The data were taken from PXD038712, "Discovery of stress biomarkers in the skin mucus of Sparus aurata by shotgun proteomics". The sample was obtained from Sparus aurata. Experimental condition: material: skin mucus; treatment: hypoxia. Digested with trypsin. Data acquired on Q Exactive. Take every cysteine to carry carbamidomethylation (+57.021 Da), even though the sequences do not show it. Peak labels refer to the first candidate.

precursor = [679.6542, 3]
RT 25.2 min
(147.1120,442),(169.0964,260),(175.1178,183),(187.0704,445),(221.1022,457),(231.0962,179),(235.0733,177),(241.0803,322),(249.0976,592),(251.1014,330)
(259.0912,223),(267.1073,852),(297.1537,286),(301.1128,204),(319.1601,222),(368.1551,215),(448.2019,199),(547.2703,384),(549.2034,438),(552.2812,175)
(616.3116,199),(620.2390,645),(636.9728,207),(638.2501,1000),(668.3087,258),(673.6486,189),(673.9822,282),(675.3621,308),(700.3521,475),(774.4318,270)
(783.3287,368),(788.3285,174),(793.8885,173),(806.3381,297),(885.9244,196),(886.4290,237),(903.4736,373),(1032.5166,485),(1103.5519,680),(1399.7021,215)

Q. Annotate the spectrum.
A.
- y1 +K, 147.1120
- y3 +GD, 319.1601
- y4 +E, 448.2019
- y5 +V, 547.2703
- y6 +K, 675.3621
- y7 +V, 774.4318
- y8 +E, 903.4736
- y9 +E, 1032.5166
- y10 +A, 1103.5519
- y10++, 552.2812
- y11++ +Q, 616.3116
- y13 +PA, 1399.7021
- y13++, 700.3521
- y17++, 885.9244
- b2 +EH, 267.1073
- b6, 638.2501
- b7++ +P, 368.1551
- b8 +A, 806.3381
- b2-H2O, 249.0976
- b5-H2O, 549.2034
- b6-H2O, 620.2390
- b8-H2O, 788.3285
- p-H2O+++, 673.6486
- p-NH3+++, 673.9822
- AP internal, 169.0964
- DA internal, 187.0704
- EE-CO internal, 231.0962
- EE-H2O internal, 241.0803
- EE internal, 259.0912
- PAQ internal, 297.1537
- GQD internal, 301.1128
- y17++ 13C, 886.4290

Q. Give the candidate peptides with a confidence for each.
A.
1. EHGQDAPAQAEEVKVEGDK [99%]